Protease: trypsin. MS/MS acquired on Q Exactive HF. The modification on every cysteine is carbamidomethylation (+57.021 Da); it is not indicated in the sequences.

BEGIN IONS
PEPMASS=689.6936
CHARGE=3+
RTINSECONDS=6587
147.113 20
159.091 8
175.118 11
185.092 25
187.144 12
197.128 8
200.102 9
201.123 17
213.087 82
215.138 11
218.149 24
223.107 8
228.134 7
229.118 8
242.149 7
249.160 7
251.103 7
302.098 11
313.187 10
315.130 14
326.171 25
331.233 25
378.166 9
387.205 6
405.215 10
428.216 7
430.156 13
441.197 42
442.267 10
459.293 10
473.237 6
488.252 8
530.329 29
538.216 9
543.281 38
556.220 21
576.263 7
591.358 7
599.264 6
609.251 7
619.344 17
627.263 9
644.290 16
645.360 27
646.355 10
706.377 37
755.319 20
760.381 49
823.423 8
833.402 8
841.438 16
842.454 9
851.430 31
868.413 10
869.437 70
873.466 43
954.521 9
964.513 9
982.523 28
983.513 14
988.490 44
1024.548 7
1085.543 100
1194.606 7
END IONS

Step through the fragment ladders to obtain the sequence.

Precursor: m/z 689.6936; charge: 3+; neutral mass: 2066.059 Da.

With water plus a proton (19.018) as the starting point, the y ladder from the C-terminus reads:
y1 147.113: +128.095 = K
y2 218.149: +71.036 = A
y3 331.233: +113.084 = L/I
y4 459.293: +128.060 = Q
y5 530.329: +71.036 = A
y6 645.360: +115.031 = D
y7 760.381: +115.021 = D
y8 873.466: +113.085 = L/I
y9 988.490: +115.024 = D
y10 1085.543: +97.053 = P
From the final y ion to the whole peptide (MH+): 981.52 = residues not identified by this step

From the N-terminus, the b series, with one proton (1.007) as its origin:
b 405.215: +404.208 = residues not identified by this step
b 619.344: +214.129 = a gap consistent with L/I + T
b 706.377: +87.033 = S
b 869.437: +163.060 = Y
b 982.523: +113.086 = L/I
b 1194.606: +212.083 = a gap consistent with D + P

Sequence with mass gaps: <gap 404.208><gap 214.129>SYLPDLDDAQLAK. Read L as L or I.

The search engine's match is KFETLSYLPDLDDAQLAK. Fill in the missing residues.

- KFE: calculated 404.206, observed 404.208
- TL: calculated 214.132, observed 214.129
Calculated mass 2066.057 Da; observed 2066.059 Da.

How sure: 0.99
Assignments: 147.113 [y1], 185.092 [int. PD-CO], 187.144 [int. TL-CO], 197.128 [int. TL-H2O], 200.102 [int. AQ], 201.123 [y2-NH3], 213.087 [int. PD], 215.138 [int. TL], 218.149 [y2], 223.107 [int. SY-CO], 229.118 [int. DL], 242.149 [int. QL], 251.103 [int. SY], 302.098 [int. DDA], 313.187 [int. AQL], 315.130 [int. DAQ], 326.171 [int. LPD], 331.233 [y3], 378.166 [int. FET], 387.205 [b3-H2O], 405.215 [b3], 428.216 [int. DAQL], 430.156 [int. DDAQ], 441.197 [int. PDLD], 442.267 [y4-NH3], 459.293 [y4], 488.252 [b4-H2O], 530.329 [y5], 543.281 [y10^2+], 556.220 [int. PDLDD], 619.344 [b5], 627.263 [int. PDLDDA], 645.360 [y6], 706.377 [b6], 760.381 [y7], 823.423 [y15-NH3^2+], 851.430 [b7-H2O], 869.437 [b7], 873.466 [y8], 964.513 [b8-H2O], 982.523 [b8], 988.490 [y9], 1085.543 [y10], 1194.606 [b10]